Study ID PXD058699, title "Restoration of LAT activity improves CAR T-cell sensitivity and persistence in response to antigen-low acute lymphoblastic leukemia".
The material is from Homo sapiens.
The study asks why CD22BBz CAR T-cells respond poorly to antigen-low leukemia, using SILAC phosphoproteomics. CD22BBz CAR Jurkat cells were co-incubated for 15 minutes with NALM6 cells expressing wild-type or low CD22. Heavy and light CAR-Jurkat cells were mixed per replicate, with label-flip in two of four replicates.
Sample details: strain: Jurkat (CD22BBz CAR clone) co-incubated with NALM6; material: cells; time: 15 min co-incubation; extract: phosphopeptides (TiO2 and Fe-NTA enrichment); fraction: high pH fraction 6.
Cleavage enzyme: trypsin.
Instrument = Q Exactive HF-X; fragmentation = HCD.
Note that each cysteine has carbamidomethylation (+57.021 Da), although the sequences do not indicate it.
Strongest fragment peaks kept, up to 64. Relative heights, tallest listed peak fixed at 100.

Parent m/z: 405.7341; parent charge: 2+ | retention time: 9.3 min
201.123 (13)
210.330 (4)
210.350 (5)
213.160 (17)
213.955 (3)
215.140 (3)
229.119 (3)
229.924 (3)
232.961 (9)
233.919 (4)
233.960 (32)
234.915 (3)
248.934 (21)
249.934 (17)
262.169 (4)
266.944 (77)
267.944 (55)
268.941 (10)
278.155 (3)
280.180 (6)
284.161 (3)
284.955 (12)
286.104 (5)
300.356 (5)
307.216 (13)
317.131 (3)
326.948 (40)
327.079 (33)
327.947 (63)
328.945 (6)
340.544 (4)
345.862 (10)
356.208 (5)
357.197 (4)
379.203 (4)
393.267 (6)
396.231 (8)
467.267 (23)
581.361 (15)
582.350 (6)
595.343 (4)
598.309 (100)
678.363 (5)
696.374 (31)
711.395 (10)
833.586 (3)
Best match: VIMATNR(+6)
Estimated confidence: 0.65
Other contenders: VLMATNR(+6) (0.35)
I/L variants: identical fragment masses.
Observed mass: 809.454 Da
Fragment assignments, taking the likeliest candidate: 213.160 [b2] | 278.155 [y2-NH3] | 379.203 [y3-NH3] | 396.231 [y3] | 467.267 [y4] | 598.309 [y5] | 711.395 [y6]